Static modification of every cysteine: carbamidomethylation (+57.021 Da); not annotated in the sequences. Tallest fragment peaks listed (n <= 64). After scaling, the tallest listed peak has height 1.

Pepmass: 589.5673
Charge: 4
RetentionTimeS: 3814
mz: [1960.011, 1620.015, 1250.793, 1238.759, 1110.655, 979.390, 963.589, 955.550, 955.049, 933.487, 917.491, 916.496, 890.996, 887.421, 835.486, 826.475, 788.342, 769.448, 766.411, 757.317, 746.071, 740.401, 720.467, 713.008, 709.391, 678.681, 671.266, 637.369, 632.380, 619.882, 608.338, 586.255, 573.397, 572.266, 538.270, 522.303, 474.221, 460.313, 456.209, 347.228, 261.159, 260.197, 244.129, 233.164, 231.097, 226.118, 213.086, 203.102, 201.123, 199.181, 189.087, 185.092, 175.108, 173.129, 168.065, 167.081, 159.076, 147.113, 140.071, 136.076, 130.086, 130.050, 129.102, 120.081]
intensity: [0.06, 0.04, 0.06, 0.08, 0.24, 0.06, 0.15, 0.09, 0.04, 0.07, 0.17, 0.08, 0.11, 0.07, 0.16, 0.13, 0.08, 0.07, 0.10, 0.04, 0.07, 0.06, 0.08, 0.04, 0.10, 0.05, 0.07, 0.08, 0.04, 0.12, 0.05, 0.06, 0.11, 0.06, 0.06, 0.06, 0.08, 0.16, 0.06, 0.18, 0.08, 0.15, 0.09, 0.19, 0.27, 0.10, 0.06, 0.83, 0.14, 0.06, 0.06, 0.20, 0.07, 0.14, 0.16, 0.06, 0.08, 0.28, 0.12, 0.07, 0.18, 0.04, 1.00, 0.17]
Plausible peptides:
1) TETDKENAEVKFKDFLLSLK (very high)
Chemical formula: C106H171N25O35 | Share of listed intensity explained: 67% | Bonds covered: 15 of 19 | Order not fixed by the main ion series: T1-E2, T3-D4, A8-V10
Ion assignments: 120.08 is imm. F; 129.10 is y1-H2O; 130.09 is y1-NH3; 147.11 is y1; 173.13 is internal LS-CO; 201.12 is internal LS; 203.10 is a2; 213.09 is b2-H2O; 231.10 is b2; 233.16 is internal FL-CO; 244.13 is internal DK; 260.20 is y2; 261.16 is internal FL; 347.23 is y3; 460.31 is y4; 474.22 is internal ETDK; 538.27 is internal FKDF; 573.40 is y5; 619.88 is y10^2; 720.47 is y6; 769.45 is y13^2; 826.48 is y14^2; 835.49 is y7; 891.00 is y15^2; 955.05 is y16^2; 955.55 is y16^2 M+1; 963.59 is y8; 1110.66 is y9; 1238.76 is y10

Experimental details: Sample origin: Homo sapiens. The sample: clinical group: histologically normal; time: fetal; material: ovary; extract: basic reversed-phase peptide fractionation; method: basic reversed-phase fractionation, LTQ Orbitrap Elite; fraction: 13. Digested with trypsin. Fragmentation method: HCD.